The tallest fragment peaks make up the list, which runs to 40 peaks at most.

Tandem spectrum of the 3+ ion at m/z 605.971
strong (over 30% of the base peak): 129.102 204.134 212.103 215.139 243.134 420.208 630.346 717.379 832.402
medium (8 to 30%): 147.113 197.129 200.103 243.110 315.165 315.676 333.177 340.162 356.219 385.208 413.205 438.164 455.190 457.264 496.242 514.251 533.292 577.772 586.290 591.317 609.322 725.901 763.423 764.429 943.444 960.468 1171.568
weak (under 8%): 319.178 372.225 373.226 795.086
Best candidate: LEITSTPNQDSPLSEGK (confident, 99%)
Modifications: none | Explained intensity: 84% | Bonds covered: 13 of 16 | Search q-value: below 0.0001 | Order not shown by the fragments: L1-E2, S5-T6, P7-N8
Ion assignments: 147.113 is y1, 204.134 is y2, 333.177 is y3, 420.208 is y4, 533.292 is y5, 630.346 is y6, 315.676 is y6 2+, 717.379 is y7, 832.402 is y8, 960.468 is y9, 1171.568 is y11, 586.290 is y11 2+, 243.134 is b2, 356.219 is b3, 457.264 is b4, 129.102 is y1-H2O, 315.165 is y3-H2O, 943.444 is y9-NH3, 577.772 is y11-NH3 2+, 215.139 is a2, 212.103 is int(PN), 243.110 is int(NQ), 340.162 is int(PNQ), 385.208 is int(SPLS), 413.205 is int(DSPL), 455.190 is int(PNQD)

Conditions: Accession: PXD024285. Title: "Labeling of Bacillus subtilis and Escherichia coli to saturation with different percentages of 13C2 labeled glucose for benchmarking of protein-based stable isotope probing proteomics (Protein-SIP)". The study's record names Escherichia coli and Bacillus subtilis subsp. subtilis 6051-HGW. Conditions of this sample: strain: ATCC 6051; material: cells; medium: Bacillus minimal medium with glucose; treatment: glucose-2-13C labeling; dose: 0% 13C2 glucose (natural abundance). Peptides were generated by digestion with trypsin. Recorded with HCD fragmentation (instrument: Q Exactive Plus).